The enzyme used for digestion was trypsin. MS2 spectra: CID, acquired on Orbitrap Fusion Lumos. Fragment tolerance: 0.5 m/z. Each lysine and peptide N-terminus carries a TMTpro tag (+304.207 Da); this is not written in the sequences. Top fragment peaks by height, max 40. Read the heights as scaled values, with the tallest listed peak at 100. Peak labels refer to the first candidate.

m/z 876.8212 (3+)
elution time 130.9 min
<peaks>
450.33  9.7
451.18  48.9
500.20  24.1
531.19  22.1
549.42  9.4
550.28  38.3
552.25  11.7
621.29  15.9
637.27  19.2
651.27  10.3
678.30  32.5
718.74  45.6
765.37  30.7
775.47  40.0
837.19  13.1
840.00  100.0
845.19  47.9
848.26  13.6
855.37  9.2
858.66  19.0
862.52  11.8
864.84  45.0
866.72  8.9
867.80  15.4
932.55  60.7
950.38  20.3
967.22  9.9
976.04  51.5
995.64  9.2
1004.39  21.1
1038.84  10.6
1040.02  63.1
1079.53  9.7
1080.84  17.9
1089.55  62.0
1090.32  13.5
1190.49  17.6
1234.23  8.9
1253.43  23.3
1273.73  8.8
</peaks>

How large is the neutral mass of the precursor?
Result 2627.442 Da; calc: (m/z − 1.00728) × 3.

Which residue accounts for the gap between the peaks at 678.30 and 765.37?
That is a gap of 87.07, so it matches serine (S) (residue mass 87.03).

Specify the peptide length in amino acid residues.
Its length is 19 residues.

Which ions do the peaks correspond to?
{"y1 +K": 451.18, "y2 +V": 550.28, "y3 +A": 621.29, "y4 +G": 678.30, "y5 +S": 765.37, "y7 +AN": 950.38, "y8 +E": 1079.53, "b7^2": 531.19, "b9 +VI": 1273.73, "b9^2": 637.27, "b10^2 +Y": 718.74, "b11^2 +I": 775.47, "b12^2 +E": 840.00, "b14^2 +AN": 932.55, "b15^2 +S": 976.04, "b16^2 +G": 1004.39, "b17^2 +A": 1040.02, "b18^2 +V": 1089.55, "b16-H2O^2": 995.64}

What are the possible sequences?
ERVEAGDVIYIEANSGAVK
Posterior probability: 99%

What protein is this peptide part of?
RuvB-like 1 (Ruvbl1, P60122), residues 183 to 201.

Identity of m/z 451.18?
The annotation at m/z 451.18 is y1, which stands for the last residue (K), charge 1+.